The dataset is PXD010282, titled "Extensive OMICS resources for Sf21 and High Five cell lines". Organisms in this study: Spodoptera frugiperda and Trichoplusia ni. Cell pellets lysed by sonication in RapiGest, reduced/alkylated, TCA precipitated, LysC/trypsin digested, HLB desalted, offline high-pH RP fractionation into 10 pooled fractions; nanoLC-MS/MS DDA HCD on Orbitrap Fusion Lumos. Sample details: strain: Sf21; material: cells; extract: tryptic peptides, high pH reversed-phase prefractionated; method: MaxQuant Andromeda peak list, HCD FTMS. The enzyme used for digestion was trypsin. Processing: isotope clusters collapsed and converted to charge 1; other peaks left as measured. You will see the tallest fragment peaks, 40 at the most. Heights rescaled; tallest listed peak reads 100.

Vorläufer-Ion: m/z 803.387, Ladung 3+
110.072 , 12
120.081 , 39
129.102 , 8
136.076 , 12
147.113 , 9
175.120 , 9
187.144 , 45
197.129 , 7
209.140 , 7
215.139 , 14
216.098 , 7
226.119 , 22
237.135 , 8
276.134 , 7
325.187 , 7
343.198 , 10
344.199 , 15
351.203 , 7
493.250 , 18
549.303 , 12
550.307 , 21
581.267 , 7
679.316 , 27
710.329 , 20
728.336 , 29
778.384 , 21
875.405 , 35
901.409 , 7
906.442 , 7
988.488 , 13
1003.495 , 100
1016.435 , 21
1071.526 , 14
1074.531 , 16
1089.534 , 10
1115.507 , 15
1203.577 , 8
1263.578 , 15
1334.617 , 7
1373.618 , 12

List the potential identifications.
HVDQTFFLTNMAPQVGEGFNR, confident, 99%

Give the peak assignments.
m/z 175.120: y1
m/z 493.250: y4
m/z 679.316: y6
m/z 778.384: y7
m/z 906.442: y8
m/z 1003.495: y9
m/z 1074.531: y10
m/z 237.135: b2
m/z 581.267: b5
m/z 728.336: b6
m/z 875.405: b7
m/z 988.488: b8
m/z 1089.534: b9
m/z 1203.577: b10
m/z 1334.617: b11
m/z 710.329: b6-H2O
m/z 1071.526: b9-H2O
m/z 209.140: a2
m/z 187.144: internal LT-CO
m/z 197.129: internal LT-H2O
m/z 215.139: internal LT
m/z 216.098: internal TN
m/z 226.119: internal PQ
m/z 325.187: internal PQV
m/z 110.072: immonium H
m/z 120.081: immonium F

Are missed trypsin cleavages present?
There are none.